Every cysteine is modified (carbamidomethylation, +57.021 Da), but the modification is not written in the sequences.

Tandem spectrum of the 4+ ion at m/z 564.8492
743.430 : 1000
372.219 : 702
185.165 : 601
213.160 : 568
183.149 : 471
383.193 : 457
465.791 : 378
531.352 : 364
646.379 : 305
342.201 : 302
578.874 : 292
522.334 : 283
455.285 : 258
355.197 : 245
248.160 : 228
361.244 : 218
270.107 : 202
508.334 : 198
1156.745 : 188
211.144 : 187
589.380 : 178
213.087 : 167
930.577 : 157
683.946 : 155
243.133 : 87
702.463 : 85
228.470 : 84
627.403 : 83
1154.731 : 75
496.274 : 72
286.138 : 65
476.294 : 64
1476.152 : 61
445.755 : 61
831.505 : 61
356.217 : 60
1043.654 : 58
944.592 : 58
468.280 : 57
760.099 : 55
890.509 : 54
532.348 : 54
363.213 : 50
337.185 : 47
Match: VLELIKPHILPIFPDGLITK
Probability correct: 99%
Chemical formula: C110H182N24O26 | Monoisotopic mass: 2255.3657 Da | Error: +0.9 ppm | Bonds covered: 13 of 19 | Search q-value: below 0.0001 | Protein match: Methionine adenosyltransferase (metK, A0A0H3C5U2) | Protein positions: 220-239 | Organism: Caulobacter vibrioides | Observed mass: 2255.368 Da | Stretches of unproven order: V1-L2, I5-H8, G16-L17, T19-K20
Matched peaks:
743.430 : 1000 <y7+>
372.219 : 702 <y7++>
185.165 : 601 <a2+>
213.160 : 568 <b2+>
183.149 : 471 <internal LP-CO>
383.193 : 457 <internal PDGL>
465.791 : 378 <b8++>
531.352 : 364 <y5+>
646.379 : 305 <y6+>
342.201 : 302 <b3+>
578.874 : 292 <b10++>
522.334 : 283 <b9++>
455.285 : 258 <b4+>
355.197 : 245 <?>
248.160 : 228 <y2+>
361.244 : 218 <y3+>
270.107 : 202 <internal PDG>
508.334 : 198 <?>
1156.745 : 188 <b10+>
211.144 : 187 <internal LP>
589.380 : 178 <?>
213.087 : 167 <internal PD>
930.577 : 157 <b8+>
683.946 : 155 <b12++>
243.133 : 87 <internal LE>
702.463 : 85 <?>
228.470 : 84 <?>
627.403 : 83 <b11++>
1154.731 : 75 <?>
496.274 : 72 <internal PDGLI>
286.138 : 65 <internal DGL>
476.294 : 64 <?>
1476.152 : 61 <?>
445.755 : 61 <y8++>
831.505 : 61 <?>
356.217 : 60 <internal LEL>
1043.654 : 58 <b9+>
944.592 : 58 <?>
468.280 : 57 <?>
760.099 : 55 <?>
890.509 : 54 <y8+>
532.348 : 54 <?>
363.213 : 50 <y7-H2O++>
337.185 : 47 <?>

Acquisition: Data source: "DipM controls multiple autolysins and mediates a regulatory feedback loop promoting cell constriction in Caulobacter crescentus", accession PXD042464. Species of origin: Caulobacter vibrioides. Experimental condition: strain: NA1000 derivative; material: cells; extract: anti-FLAG co-immunoprecipitation after formaldehyde crosslinking. Protease: trypsin. Spectra were recorded on Q Exactive Plus using HCD fragmentation.